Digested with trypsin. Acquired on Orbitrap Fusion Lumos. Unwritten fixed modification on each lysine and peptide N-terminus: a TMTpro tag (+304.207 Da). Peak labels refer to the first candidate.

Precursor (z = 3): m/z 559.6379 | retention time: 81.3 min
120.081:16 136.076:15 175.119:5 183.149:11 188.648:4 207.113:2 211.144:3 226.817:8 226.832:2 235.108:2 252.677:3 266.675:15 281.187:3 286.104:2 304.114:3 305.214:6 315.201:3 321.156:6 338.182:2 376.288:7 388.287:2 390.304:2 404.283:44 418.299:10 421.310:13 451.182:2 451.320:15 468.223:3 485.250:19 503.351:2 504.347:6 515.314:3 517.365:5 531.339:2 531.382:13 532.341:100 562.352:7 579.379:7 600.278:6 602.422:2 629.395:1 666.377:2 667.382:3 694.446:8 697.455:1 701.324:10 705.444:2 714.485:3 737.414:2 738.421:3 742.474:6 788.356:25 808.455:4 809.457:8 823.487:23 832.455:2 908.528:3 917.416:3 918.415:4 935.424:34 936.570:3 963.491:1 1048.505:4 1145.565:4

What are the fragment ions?
175.119: y1 +R
338.182: y2 +Y
485.250: y3 +F
600.278: y4 +D
701.324: y5 +T
788.356: y6 +S
935.424: y7 +F
1048.505: y8 +L
1145.565: y9 +P
404.283: b1 +V
532.341: b2 +Q
629.395: b3 +P
742.474: b4 +L
321.156: y2-NH3
917.416: y7-H2O
515.314: b2-NH3
376.288: a1
504.347: a2
714.485: a4
183.149: PL-CO internal
207.113: FS-CO internal
211.144: PL internal
235.108: FS internal
286.104: STD-H2O internal
304.114: STD internal
451.182: FSTD internal
120.081: immonium F
136.076: immonium Y
305.214: intact tag
918.415: y7-H2O M+1

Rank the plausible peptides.
1. VQPLFSTDFYR - 0.99

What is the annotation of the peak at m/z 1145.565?
The ion y9 accounts for m/z 1145.565: the last 9 residues (PLFSTDFYR), charge 1+.